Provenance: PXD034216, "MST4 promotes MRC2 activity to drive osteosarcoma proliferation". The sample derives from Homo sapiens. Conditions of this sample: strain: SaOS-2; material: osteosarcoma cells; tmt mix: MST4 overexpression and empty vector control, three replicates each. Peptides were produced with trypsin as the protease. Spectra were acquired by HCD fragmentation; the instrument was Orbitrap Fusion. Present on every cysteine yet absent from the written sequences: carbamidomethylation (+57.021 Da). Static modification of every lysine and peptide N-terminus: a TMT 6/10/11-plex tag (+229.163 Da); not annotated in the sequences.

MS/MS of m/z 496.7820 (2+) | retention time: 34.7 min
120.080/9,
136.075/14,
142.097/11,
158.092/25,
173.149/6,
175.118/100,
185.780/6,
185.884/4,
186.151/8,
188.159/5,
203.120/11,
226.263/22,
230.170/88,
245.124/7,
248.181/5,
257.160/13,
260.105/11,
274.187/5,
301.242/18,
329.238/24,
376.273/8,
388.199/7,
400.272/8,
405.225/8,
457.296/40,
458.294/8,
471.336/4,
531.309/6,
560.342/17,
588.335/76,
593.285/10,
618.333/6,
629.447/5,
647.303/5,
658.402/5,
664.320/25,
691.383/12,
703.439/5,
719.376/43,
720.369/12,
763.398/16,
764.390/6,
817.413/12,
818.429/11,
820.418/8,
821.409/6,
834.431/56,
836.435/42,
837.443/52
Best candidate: VAGMMVR
Probability: 0.99
Other candidates: none
Formula: C39[13C]4H78N11[15N]O10S2; Theoretical neutral mass: 991.5510 Da; Bonds covered: 6 of 6; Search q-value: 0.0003; From protein: Endoribonuclease Dicer (DICER1, Q9UPY3); Position in protein: 321-327; Taxon: Homo sapiens; Order not fixed by the main ion series: none
Identified fragments: 158.092 -> y1-NH3, 175.118 -> y1, 230.170 -> whole tag, 257.160 -> y2-NH3, 260.105 -> internal-AGM, 274.187 -> y2, 301.242 -> a1, 329.238 -> b1, 388.199 -> y3-NH3, 400.272 -> b2, 405.225 -> y3, 457.296 -> b3, 560.342 -> a4, 588.335 -> b4, 593.285 -> y5, 647.303 -> y6-NH3, 664.320 -> y6, 691.383 -> a5, 719.376 -> b5